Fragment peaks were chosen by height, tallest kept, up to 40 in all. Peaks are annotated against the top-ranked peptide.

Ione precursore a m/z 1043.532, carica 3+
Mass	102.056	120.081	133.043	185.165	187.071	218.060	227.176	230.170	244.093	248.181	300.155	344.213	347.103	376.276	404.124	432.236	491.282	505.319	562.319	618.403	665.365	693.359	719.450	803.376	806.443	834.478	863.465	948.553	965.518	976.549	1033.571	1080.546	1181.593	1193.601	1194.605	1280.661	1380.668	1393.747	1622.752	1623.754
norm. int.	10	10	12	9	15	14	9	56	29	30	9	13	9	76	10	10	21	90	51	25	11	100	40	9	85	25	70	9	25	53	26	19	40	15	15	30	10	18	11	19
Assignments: 376.276 y(1)+, 505.319 y(2)+, 618.403 y(3)+, 719.450 y(4)+, 834.478 y(5)+, 965.518 y(6)+, 1080.546 y(7)+, 1181.593 y(8)+, 1280.661 y(9)+, 1393.747 y(10)+, 344.213 b(1)+, 491.282 b(2)+, 562.319 b(3)+, 693.359 b(4)+, 806.443 b(5)+, 863.465 b(6)+, 976.549 b(7)+, 1033.571 b(8)+, 1193.601 b(9)+, 1622.752 b(14)+, 665.365 a(4)+, 948.553 a(7)+, 187.071 int(GE), 218.060 int(GC(cam)), 227.176 int(II), 244.093 int(GEG), 300.155 int(GEI), 347.103 int(C(cam)GE), 404.124 int(GC(cam)GE), 102.056 imm E, 120.081 imm F, 133.043 imm C(cam), 230.170 cleaved tag, 1194.605 b(9)+ 13C, 1623.754 b(14)+ 13C
ID: (tmt)-NFAMIGLGC(cam)GEGGEIIVTDMDTIEK(tmt) (99%)
PTMs: a TMT 6/10/11-plex tag on the N-terminus, carbamidomethylation on C9 and a TMT 6/10/11-plex tag on K25
Chemical formula: C129[13C]8H224N30[15N]2O44S3
Cleavages seen: 20 of 24
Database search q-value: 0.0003
From protein: Ubiquitin-like modifier-activating enzyme 1 (UBA1, P22314)
Residues: 486-510
Taxon: Homo sapiens
Measured neutral mass: 3127.574 Da
Stretches of unproven order: G10-E14

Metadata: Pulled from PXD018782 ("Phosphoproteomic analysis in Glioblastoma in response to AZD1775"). The sample was prepared from Homo sapiens. Proteolysis was carried out with trypsin. MS/MS fragmentation: HCD.